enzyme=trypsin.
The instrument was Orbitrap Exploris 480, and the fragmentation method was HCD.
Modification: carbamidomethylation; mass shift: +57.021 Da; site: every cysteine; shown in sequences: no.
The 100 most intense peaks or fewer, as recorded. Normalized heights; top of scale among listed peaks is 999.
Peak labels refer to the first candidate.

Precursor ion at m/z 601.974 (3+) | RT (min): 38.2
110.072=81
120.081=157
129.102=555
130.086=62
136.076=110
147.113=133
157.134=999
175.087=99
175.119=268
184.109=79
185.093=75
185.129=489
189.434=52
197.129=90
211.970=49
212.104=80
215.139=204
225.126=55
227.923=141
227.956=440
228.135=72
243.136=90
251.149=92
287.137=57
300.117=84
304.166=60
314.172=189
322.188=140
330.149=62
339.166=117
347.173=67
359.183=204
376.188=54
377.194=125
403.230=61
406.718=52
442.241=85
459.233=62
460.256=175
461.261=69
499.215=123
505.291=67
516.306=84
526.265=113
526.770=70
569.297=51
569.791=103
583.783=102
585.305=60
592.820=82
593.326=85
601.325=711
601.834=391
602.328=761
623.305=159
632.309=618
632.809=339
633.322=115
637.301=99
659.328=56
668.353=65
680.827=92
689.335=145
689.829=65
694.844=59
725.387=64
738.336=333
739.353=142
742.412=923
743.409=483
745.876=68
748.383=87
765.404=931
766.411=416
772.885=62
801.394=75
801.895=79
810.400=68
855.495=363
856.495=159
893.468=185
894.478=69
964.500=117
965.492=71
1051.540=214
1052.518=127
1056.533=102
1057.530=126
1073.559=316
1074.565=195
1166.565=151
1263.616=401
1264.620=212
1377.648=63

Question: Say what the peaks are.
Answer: 175.119 -> y(1) +R, 377.194 -> y(2) +W(+15.99), 505.291 -> y(3) +K, 668.353 -> y(4) +Y, 765.404 -> y(5) +P, 893.468 -> y(6) +Q, 964.500 -> y(7) +A, 1051.540 -> y(8) +S, 526.265 -> y(8)++, 1166.565 -> y(9) +D, 583.783 -> y(9)++, 1263.616 -> y(10) +P, 632.309 -> y(10)++, 1377.648 -> y(11) +N, 689.335 -> y(11)++, 745.876 -> y(12)++ +I, 810.400 -> y(13)++ +E, 185.129 -> b(2) +AI, 314.172 -> b(3) +E, 359.183 -> y(2)-H2O, 748.383 -> y(5)-NH3, 623.305 -> y(10)-H2O++, 680.827 -> y(11)-NH3++, 801.394 -> y(13)-H2O++, 157.134 -> a(2), 184.109 -> NP-CO internal, 212.104 -> NP internal, 215.139 -> IE-CO internal, 225.126 -> IE-H2O internal, 228.135 -> IN internal, 243.136 -> IE internal, 287.137 -> SAQ internal, 300.117 -> PDS internal, 499.215 -> PDSAQ internal, 136.076 -> Y immonium, 526.770 -> y(8)++ 13C, 632.809 -> y(10)++ 13C, 766.411 -> y(5) 13C, 801.895 -> y(13)-H2O++ 13C, 894.478 -> y(6) 13C, 1264.620 -> y(10) 13C

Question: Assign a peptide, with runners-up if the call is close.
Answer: AIEINPDSAQPYKW(+15.99)R (prob. 0.90)

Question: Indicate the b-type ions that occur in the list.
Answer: b2 and b3.

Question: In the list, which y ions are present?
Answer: y1, y2, y3, y4, y5, y6, y7, y8, y9, y10, y11, y12 and y13.

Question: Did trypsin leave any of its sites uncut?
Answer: missed=1; after K13.

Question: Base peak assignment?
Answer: The annotation at m/z 157.134 is a(2), which stands for the first 2 residues (AI), charge 1+, minus CO.